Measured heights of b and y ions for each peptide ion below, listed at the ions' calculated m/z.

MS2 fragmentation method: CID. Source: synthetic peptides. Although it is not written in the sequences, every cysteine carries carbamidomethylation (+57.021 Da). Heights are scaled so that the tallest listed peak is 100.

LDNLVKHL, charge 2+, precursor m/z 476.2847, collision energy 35
    229.118 13% [b2]
    269.161 28% [y2]
    305.208 3% [y5(2+)]
    343.161 17% [b3]
    362.229 62% [y6(2+)]
    397.256 20% [y3]
    410.737 20% [b7(2+)]
    419.743 100% [y7(2+)]
    456.245 11% [b4]
    496.324 30% [y4]
    555.314 8% [b5]
    609.408 11% [y5]
    683.409 2% [b6]
    723.451 19% [y6]
    820.468 3% [b7]
    838.478 11% [y7]

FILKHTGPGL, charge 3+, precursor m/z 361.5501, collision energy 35
    132.102 4% [y1]
    189.123 2% [y2]
    261.160 8% [b2]
    355.203 9% [y7(2+)]
    411.745 36% [y8(2+)]
    447.763 3% [b8(2+)]
    468.287 8% [y9(2+)]
    476.274 100% [b9(2+)]

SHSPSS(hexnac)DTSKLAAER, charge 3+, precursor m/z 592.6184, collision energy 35
    205.095 2% [b4(2+)]
    225.098 11% [b2]
    312.130 4% [b3]
    409.183 2% [b4]
    438.251 2% [y8(2+)]
    446.236 1% [y4]
    495.764 1% [y9(2+)]
    496.215 1% [b5]
    545.220 3% [b9(2+)]
    559.320 2% [y5]
    701.328 1% [b12(2+)]
    732.862 20% [y12(2+)]
    776.378 21% [y13(2+)]
    786.326 100% [b6]
    875.495 1% [y8]

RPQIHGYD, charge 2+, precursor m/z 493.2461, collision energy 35
    254.161 14% [b2]
    297.108 14% [y2]
    302.640 17% [y5(2+)]
    316.685 30% [b5(2+)]
    345.196 100% [b6(2+)]
    354.130 12% [y3]
    382.220 8% [b3]
    426.727 83% [b7(2+)]
    604.273 5% [y5]
    632.363 88% [b5]
    689.384 37% [b6]
    732.331 5% [y6]
    829.384 4% [y7]

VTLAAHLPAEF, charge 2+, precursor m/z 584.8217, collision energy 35
    166.086 4% [y1]
    201.123 7% [b2]
    295.129 4% [y2]
    297.174 2% [b6(2+)]
    314.207 2% [b3]
    353.716 1% [b7(2+)]
    357.184 3% [y6(2+)]
    366.166 2% [y3]
    385.245 5% [b4]
    402.242 7% [b8(2+)]
    428.222 3% [y8(2+)]
    437.761 6% [b9(2+)]
    456.282 5% [b5]
    463.219 22% [y4]
    484.764 13% [y9(2+)]
    502.282 100% [b10(2+)]
    535.287 7% [y10(2+)]
    576.303 30% [y5]
    593.341 4% [b6]
    706.425 29% [b7]
    713.362 7% [y6]
    784.399 12% [y7]
    803.477 12% [b8]
    855.436 15% [y8]
    874.515 28% [b9]
    968.520 21% [y9]
    1003.557 70% [b10]
    1069.568 2% [y10]

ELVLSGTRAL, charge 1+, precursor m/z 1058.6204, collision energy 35
    342.202 9% [b3]
    359.240 3% [y3]
    455.286 4% [b4]
    460.288 4% [y4]
    517.309 11% [y5]
    542.318 8% [b5]
    599.340 1% [b6]
    604.341 12% [y6]
    700.388 12% [b7]
    717.425 12% [y7]
    816.494 14% [y8]
    856.489 83% [b8]
    927.526 43% [b9]
    929.578 100% [y9]

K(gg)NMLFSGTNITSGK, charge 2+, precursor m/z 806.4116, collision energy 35
    291.166 7% [y3]
    357.188 13% [b2]
    392.214 21% [y4]
    446.721 1% [b7(2+)]
    488.229 17% [b3]
    505.298 5% [y5]
    506.259 2% [y10(2+)]
    601.313 32% [b4]
    610.808 1% [b10(2+)]
    619.341 11% [y6]
    628.321 1% [y12(2+)]
    661.332 2% [b11(2+)]
    685.343 3% [y13(2+)]
    704.848 3% [b12(2+)]
    720.389 11% [y7]
    733.359 5% [b13(2+)]
    748.381 44% [b5]
    777.410 46% [y8]
    835.413 10% [b6]
    864.442 81% [y9]
    892.435 4% [b7]
    993.482 10% [b8]
    1011.511 100% [y10]
    1107.525 5% [b9]
    1124.595 51% [y11]
    1220.609 19% [b10]
    1255.635 35% [y12]
    1321.657 9% [b11]
    1369.678 7% [y13]
    1408.689 5% [b12]
    1465.710 2% [b13]

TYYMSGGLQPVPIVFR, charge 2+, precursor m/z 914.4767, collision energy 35
    322.187 4% [y2]
    421.256 9% [y3]
    428.182 5% [b3]
    559.222 1% [b4]
    631.393 62% [y5]
    646.254 2% [b5]
    700.890 3% [y13(2+)]
    703.276 2% [b6]
    730.461 2% [y6]
    760.297 2% [b7]
    782.421 15% [y14(2+)]
    827.514 100% [y7]
    873.381 23% [b8]
    955.572 39% [y8]
    1001.440 44% [b9]
    1068.656 6% [y9]
    1125.678 7% [y10]
    1182.699 11% [y11]
    1197.561 36% [b11]
    1269.731 11% [y12]
    1400.772 4% [y13]
    1407.698 10% [b13]
    1506.766 7% [b14]
    1653.834 3% [b15]

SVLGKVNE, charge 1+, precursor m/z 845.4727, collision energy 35
    300.192 4% [b3]
    357.213 5% [b4]
    485.308 25% [b5]
    489.267 8% [y4]
    546.288 23% [y5]
    584.377 100% [b6]
    659.372 42% [y6]
    698.420 33% [b7]

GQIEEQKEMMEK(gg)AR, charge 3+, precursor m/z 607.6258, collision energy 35
    186.087 6% [b2]
    246.156 3% [y2]
    299.171 4% [b3]
    374.692 5% [y5(2+)]
    428.214 2% [b4]
    440.212 3% [y6(2+)]
    471.730 2% [b8(2+)]
    488.294 11% [y3]
    504.734 1% [y7(2+)]
    537.250 3% [b9(2+)]
    557.257 2% [b5]
    568.781 4% [y8(2+)]
    617.337 17% [y4]
    632.810 6% [y9(2+)]
    667.292 3% [b11(2+)]
    685.315 2% [b6]
    697.332 16% [y10(2+)]
    748.377 15% [y5]
    761.853 69% [y11(2+)]
    788.361 3% [b12(2+)]
    813.410 1% [b7]
    818.395 100% [y12(2+)]
    823.879 2% [b13(2+)]
    879.418 4% [y6]
    942.453 4% [b8]
    1008.460 1% [y7]
    1073.493 3% [b9]

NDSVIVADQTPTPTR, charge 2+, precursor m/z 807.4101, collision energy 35
    317.109 3% [b3]
    373.219 6% [y3]
    416.178 9% [b4]
    474.267 3% [y4]
    529.262 10% [b5]
    571.320 32% [y5]
    599.825 3% [y11(2+)]
    628.330 11% [b6]
    649.359 1% [y12(2+)]
    672.367 18% [y6]
    692.875 4% [y13(2+)]
    699.367 5% [b7]
    750.389 5% [y14(2+)]
    800.426 7% [y7]
    814.394 2% [b8]
    915.453 26% [y8]
    942.453 7% [b9]
    986.490 64% [y9]
    1043.500 15% [b10]
    1085.559 74% [y10]
    1198.643 100% [y11]
    1241.601 7% [b12]
    1297.711 4% [y12]
    1384.743 1% [y13]
    1439.701 4% [b14]